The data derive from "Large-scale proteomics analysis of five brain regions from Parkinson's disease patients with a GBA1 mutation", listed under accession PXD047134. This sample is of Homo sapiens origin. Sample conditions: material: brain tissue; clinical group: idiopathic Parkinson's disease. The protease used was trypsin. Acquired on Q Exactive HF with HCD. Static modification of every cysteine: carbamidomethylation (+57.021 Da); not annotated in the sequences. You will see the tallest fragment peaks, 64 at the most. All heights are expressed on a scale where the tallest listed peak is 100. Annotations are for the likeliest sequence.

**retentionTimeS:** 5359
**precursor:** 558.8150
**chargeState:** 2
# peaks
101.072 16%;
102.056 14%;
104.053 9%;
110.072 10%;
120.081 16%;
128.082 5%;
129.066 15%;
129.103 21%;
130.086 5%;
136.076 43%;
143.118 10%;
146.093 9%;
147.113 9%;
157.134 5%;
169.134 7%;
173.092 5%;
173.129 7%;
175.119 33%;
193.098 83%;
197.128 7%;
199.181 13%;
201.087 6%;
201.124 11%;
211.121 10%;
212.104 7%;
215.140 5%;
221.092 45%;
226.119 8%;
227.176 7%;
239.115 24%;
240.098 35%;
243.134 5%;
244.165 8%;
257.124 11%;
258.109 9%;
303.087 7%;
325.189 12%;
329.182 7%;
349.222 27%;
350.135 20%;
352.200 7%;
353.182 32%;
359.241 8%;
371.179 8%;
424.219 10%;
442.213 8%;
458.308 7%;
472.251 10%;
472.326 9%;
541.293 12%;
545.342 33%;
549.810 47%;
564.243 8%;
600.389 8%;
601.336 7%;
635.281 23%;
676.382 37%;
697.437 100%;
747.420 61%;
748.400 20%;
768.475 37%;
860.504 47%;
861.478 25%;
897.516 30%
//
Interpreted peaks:
175.119,y(1)
458.308,y(4)
545.342,y(5)
676.382,y(6)
747.420,y(7)
860.504,y(8)
257.124,b(2)
239.115,b(2)-H2O
240.098,b(2)-NH3
352.200,b(3)-H2O
353.182,b(3)-NH3
424.219,b(4)-NH3
101.072,a(1)
549.810,precursor-H2O^2
104.053,imm(M)
Best match: QQIAMSAIVR (confidence 99%)
Chemical formula: C47H85N15O14S | Bonds covered: 6 of 9 | From protein: Citron Rho-interacting kinase (CIT, O14578) | Protein positions: 1312-1321 | Observed mass: 1115.615 Da | Order not fixed by the main ion series: A7-V9
Likely interfering peptide: GYEAPQIALR (2+), giving b(2) 221.092, b(3) 350.135, y(3) 359.241, y(4) 472.326, y(6) 697.437, y(7) 768.475, y(8) 897.516